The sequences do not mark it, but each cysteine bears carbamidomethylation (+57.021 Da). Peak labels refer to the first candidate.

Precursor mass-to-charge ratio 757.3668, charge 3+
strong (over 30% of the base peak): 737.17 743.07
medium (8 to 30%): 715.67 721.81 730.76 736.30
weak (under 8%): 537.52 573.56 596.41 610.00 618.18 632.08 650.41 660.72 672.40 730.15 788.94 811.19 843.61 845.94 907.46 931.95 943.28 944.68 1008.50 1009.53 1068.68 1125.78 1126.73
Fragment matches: {"650.41": "y5", "672.40": "y17+++", "811.19": "b14++", "907.46": "y7", "1008.50": "y8", "1009.53": "y8 iso1"}
Potential peptides:
  [Delta:H(2)C(2)]-TEELNREVAGHTEQLQM[Oxidation]SR	unlikely

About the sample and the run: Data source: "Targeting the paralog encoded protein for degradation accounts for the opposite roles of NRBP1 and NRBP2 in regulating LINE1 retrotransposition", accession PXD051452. Sample from Homo sapiens. The sample: strain: MCF-7; material: cells; extract: immunoprecipitate, in-gel trypsin digest. Digestion protease: trypsin. Fragment m/z values are accurate only to about 0.5.